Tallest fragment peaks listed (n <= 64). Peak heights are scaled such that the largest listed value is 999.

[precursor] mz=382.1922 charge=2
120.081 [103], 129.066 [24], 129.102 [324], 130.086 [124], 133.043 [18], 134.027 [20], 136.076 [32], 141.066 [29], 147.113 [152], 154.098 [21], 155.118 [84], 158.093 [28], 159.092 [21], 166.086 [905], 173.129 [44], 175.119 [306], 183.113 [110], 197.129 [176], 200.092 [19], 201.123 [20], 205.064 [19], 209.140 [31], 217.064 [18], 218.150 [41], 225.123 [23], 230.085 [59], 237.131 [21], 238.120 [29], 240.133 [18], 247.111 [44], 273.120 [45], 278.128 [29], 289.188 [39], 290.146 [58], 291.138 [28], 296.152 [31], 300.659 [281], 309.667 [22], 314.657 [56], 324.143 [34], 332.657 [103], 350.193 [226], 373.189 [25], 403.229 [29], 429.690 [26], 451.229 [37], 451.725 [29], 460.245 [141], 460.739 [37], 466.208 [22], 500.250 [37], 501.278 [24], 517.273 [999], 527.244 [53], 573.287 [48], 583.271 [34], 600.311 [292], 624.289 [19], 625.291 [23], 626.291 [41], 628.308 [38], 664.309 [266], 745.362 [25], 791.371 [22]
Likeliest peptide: VM[Oxidation]GGLDR
Confidence in the match: 99%
Other contenders: nothing close
Formula: C30H54N10O11S
Calculated mass: 762.3694 Da
Mass error: +0.6 ppm
Intensity explained: 48%
Bond coverage: 5 of 6
Fragment ions: 517.273: y5; 175.119: y1; 600.311: y6-CH4SO; 300.659: y6-CH4SO++; 664.309: y6; 350.193: parent-CH4SO++; 183.113: b2-CH4SO; 332.657: y6++; 290.146: y2; 273.120: y2-NH3; 247.111: b2; 500.250: y5-NH3; 324.143: y6-NH3++; 403.229: y3; 158.093: y1-NH3; 373.189: parent-H2O++; 240.133: b3-CH4SO

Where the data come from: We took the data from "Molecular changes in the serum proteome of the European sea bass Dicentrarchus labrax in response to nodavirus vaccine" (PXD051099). The analysed material came from Dicentrarchus labrax. Experimental condition: material: blood serum. Protein digestion was performed with trypsin. Instrument | Orbitrap Exploris 480.